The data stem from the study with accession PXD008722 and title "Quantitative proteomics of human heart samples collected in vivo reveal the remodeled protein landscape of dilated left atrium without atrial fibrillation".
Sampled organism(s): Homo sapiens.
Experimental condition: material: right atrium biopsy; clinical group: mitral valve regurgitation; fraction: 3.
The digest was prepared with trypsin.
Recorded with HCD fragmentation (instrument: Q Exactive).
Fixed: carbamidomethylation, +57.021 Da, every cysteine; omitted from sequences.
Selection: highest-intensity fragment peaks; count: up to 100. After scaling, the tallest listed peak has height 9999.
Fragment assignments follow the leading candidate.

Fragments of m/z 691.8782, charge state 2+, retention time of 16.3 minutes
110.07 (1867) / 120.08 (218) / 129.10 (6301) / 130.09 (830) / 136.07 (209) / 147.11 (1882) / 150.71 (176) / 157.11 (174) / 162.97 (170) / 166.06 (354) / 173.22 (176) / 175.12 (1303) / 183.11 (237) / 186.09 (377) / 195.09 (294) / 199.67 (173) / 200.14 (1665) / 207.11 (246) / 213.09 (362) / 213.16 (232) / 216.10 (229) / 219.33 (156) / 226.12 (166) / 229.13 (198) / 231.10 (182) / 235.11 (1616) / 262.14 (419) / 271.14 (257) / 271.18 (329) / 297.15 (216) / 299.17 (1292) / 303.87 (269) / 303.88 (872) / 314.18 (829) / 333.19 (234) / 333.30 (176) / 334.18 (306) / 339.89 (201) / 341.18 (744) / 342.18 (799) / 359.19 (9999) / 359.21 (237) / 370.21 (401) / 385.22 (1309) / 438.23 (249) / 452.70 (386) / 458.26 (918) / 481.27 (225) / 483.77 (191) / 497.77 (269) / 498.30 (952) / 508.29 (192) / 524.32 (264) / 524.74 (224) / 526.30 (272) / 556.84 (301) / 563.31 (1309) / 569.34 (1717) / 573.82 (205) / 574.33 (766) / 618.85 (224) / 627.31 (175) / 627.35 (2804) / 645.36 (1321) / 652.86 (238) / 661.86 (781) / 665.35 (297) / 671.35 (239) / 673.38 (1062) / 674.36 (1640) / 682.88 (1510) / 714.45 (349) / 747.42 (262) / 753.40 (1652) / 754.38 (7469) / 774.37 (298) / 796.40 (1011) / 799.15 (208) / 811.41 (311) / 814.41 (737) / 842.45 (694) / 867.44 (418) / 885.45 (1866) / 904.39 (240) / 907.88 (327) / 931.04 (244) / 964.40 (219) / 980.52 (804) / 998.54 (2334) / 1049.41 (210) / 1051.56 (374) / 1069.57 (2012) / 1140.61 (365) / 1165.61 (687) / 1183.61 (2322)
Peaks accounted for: 175.12 = y1, 814.41 = y7, 885.45 = y8, 998.54 = y9, 1069.57 = y10, 1183.61 = y11, 200.14 = b2, 314.18 = b3, 385.22 = b4, 498.30 = b5, 569.34 = b6, 157.11 = y1-H2O, 796.40 = y7-H2O, 867.44 = y8-H2O, 980.52 = y9-H2O, 1051.56 = y10-H2O, 1165.61 = y11-H2O, 183.11 = b2-NH3, 297.15 = b3-NH3, 481.27 = b5-NH3, 682.88 = p-H2O^2, 299.17 = int. NAL, 370.21 = int. NALA, 110.07 = immonium H
Top hit: AKNALAH[+15.9949]ALQSSR
Conf.: 70%
Next best: none of these (30%)